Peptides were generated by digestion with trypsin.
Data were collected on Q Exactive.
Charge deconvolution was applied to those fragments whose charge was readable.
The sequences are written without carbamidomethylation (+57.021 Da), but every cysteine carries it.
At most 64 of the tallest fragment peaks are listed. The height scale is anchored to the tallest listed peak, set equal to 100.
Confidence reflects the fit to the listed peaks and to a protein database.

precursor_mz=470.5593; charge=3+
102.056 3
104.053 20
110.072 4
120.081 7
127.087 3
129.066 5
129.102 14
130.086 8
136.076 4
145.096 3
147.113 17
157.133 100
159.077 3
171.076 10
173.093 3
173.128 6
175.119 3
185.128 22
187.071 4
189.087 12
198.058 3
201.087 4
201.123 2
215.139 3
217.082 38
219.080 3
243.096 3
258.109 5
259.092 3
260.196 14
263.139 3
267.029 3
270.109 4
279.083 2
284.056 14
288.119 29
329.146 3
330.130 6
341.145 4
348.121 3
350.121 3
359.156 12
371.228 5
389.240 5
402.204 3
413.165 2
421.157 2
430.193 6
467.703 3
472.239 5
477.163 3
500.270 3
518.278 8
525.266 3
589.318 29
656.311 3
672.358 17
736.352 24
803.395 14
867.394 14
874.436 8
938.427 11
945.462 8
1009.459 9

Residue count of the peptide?
Residues: 13.

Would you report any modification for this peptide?
Yes, the peptide is modified: oxidation on M8.

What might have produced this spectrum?
  AITDAAMM(+15.99)AEELK: very high, 98%

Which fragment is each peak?
147.113 y1, 260.196 y2, 389.240 y3, 518.278 y4, 589.318 y5, 736.352 y6, 867.394 y7, 938.427 y8, 1009.459 y9, 185.128 b2, 472.239 b5, 129.102 y1-H2O, 130.086 y1-NH3, 371.228 y3-H2O, 500.270 y4-H2O, 672.358 y6-CH4SO, 803.395 y7-CH4SO, 874.436 y8-CH4SO, 525.266 b6-H2O, 656.311 b7-H2O, 157.133 a2, 159.077 internal DA-CO, 173.093 internal AE-CO, 187.071 internal DA, 189.087 internal TD-CO, 201.087 internal AE, 215.139 internal IT, 217.082 internal TD, 219.080 internal M(+15.99)A, 258.109 internal DAA, 259.092 internal EE, 270.109 internal TDA-H2O, 279.083 internal MM(+15.99), 288.119 internal TDA, 330.130 internal AEE, 348.121 internal M(+15.99)AE, 350.121 internal AMM(+15.99), 359.156 internal TDAA, 421.157 internal AAMM(+15.99), 477.163 internal M(+15.99)AEE, 102.056 Imm-E, 104.053 Imm-M

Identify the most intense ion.
m/z 157.133 is labelled a2, which refers to the first 2 residues (AI), charge 1+, minus CO.

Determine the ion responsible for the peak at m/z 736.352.
The peak at m/z 736.352 is assigned to y6, which represents the last 6 residues (MAEELK), charge 1+.

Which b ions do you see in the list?
b2 and b5.

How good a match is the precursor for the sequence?
Theoretical m/z = 470.5599, thus error = -1.2 ppm.